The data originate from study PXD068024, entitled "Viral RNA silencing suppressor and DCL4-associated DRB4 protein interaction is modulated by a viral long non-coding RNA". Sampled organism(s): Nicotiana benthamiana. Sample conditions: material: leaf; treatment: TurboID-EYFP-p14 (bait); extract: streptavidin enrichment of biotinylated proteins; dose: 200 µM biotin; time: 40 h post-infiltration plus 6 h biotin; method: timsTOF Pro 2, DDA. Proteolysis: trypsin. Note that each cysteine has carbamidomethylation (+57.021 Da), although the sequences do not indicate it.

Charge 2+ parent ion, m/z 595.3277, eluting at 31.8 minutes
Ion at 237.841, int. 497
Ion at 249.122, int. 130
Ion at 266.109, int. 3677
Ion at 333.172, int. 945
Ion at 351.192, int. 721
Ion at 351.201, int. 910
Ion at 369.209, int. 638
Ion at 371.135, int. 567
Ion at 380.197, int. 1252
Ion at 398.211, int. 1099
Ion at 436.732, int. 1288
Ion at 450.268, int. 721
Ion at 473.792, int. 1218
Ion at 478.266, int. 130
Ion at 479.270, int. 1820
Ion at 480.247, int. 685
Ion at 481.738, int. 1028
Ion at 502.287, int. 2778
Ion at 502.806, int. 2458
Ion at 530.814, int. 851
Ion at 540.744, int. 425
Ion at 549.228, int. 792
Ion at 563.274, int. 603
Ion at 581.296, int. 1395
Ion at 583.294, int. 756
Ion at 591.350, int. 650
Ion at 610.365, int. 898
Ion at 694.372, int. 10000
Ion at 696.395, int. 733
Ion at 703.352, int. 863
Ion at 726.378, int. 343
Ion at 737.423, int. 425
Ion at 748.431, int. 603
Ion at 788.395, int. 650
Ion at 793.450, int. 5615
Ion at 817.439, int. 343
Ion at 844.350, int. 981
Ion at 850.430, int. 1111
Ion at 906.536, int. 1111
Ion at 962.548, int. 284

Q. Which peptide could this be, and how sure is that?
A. {"EGPLVITFEGK": "confident"}

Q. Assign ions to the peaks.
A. 249.122: TF internal; 266.109: b3-H2O; 333.172: y3; 478.266: b5-H2O; 480.247: y4; 502.287: y9++; 530.814: y10++; 563.274: y5-H2O; 581.296: y5; 591.350: b6-H2O; 694.372: y6; 793.450: y7; 906.536: y8

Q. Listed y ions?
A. y3, y4, y5, y6, y7, y8, y9 and y10.

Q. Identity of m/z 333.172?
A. m/z 333.172 is labelled y3, which refers to the last 3 residues (EGK), charge 1+.